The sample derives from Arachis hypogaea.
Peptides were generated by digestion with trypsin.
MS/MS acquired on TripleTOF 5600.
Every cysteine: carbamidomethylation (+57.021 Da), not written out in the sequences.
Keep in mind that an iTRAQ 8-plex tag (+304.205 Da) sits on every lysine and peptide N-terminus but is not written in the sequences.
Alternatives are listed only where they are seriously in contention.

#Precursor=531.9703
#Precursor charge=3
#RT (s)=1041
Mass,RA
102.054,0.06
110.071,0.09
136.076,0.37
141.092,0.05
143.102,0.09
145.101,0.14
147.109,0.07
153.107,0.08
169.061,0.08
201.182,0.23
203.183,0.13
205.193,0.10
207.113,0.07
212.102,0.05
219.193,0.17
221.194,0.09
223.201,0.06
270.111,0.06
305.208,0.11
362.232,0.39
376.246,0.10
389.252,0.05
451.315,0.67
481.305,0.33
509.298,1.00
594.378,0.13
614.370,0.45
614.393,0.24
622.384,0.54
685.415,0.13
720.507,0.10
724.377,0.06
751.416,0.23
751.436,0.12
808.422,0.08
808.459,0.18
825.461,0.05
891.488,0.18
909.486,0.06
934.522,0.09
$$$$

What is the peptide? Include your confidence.
GFIEGTAYK - secure

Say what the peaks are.
102.054 is imm E, 136.076 is imm Y, 362.232 is b1, 451.315 is y1, 481.305 is a2, 509.298 is b2, 594.378 is a3, 614.370 is y2, 622.384 is b3, 685.415 is y3, 751.436 is b4, 808.459 is b5, 825.461 is y5-H2O, 891.488 is b6-H2O, 909.486 is b6

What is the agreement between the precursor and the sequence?
By calculation the m/z is 531.9747, which means an error of -8.3 ppm.

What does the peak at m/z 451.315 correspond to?
What appears at m/z 451.315 is y1, namely the last residue (K), charge 1+.

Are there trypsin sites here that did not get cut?
No missed sites.

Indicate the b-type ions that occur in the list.
b1, b2, b3, b4, b5 and b6.